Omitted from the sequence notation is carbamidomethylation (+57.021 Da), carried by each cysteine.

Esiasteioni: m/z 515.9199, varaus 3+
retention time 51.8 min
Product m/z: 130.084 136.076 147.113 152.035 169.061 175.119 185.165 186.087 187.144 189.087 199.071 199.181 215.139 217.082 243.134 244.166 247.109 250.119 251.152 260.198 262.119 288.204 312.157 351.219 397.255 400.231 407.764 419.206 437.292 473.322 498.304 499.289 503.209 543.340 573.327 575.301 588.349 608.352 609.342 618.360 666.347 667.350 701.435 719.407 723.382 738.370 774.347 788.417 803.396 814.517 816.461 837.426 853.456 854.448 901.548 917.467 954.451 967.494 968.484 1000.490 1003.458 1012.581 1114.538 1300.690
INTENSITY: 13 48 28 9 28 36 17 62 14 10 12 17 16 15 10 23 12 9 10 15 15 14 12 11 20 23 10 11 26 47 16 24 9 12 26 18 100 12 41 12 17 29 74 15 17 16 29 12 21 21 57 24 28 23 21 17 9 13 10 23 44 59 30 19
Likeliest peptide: GQVFNYNNPN[+0.9840]HLK
Probability: 60%
Next best: GQVFNYNN[+0.9840]PNHLK - 35%
Positional isomers that this scan does not fully resolve.
Observed mass: 1544.738 Da
Fragment assignments under the best match: 130.084 y(1)-NH3 | 136.076 imm. Y | 147.113 y(1) | 169.061 b(2)-NH3 | 186.087 b(2) | 260.198 y(2) | 397.255 y(3) | 419.206 y(7) 2+ | 609.342 y(5) | 723.382 y(6) | 837.426 y(7) | 1000.490 y(8) | 1114.538 y(9)

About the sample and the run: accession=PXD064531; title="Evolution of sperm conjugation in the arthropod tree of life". Sample conditions: organism: Cuerna striata; material: spermatostyles (pooled from several males); extract: SDS-PAGE gel slice, in-gel tryptic digest; fraction: gel slice 2. The enzyme used for digestion was trypsin. Acquisition instrument: Orbitrap Fusion Lumos.